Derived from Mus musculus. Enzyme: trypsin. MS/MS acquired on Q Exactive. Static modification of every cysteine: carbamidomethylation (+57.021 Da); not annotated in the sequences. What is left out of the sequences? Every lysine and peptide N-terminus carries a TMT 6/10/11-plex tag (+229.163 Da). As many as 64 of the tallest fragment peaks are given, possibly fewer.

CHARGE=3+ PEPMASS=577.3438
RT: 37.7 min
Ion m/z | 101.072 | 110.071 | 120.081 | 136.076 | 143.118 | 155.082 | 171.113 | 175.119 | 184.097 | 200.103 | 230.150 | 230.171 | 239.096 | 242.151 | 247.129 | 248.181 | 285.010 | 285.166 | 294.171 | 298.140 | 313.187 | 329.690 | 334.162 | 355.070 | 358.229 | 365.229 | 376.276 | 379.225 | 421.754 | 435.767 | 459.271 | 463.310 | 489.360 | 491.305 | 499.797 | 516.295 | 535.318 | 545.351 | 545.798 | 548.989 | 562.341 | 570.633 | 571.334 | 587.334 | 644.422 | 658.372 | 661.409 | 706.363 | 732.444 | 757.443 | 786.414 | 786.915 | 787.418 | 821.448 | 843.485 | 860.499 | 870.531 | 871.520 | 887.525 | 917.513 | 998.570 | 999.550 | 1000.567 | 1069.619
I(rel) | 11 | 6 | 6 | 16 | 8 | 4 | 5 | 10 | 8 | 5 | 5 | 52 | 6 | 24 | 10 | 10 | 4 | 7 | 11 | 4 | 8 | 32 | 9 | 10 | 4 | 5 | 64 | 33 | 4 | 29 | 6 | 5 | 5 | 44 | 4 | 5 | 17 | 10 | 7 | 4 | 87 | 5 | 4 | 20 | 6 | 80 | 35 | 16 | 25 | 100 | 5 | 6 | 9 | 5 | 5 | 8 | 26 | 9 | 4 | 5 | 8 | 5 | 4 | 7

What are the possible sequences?
QTQAVLQAVADK, 99%

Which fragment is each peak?
y1 376.276 | y2 491.305 | y3 562.341 | y4 661.409 | y5 732.444 | y6 860.499 | b1 358.229 | b2 459.271 | b3 587.334 | b4 658.372 | b5 757.443 | b6 870.531 | b7 998.570 | b8 1069.619 | y6-NH3 843.485 | y6-H2O(2+) 421.754 | p-H2O(3+) 571.334 | internal-AV-CO 143.118 | internal-AV 171.113 | internal-QA 200.103 | internal-LQ 242.151 | internal-LQA 313.187 | Imm-Q 101.072 | cleaved tag 230.171

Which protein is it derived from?
A-kinase anchor protein 12 (Akap12, Q9WTQ5), residues 1017 to 1028.

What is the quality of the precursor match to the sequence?
Calculated m/z 577.3453 implies an error of -2.5 ppm.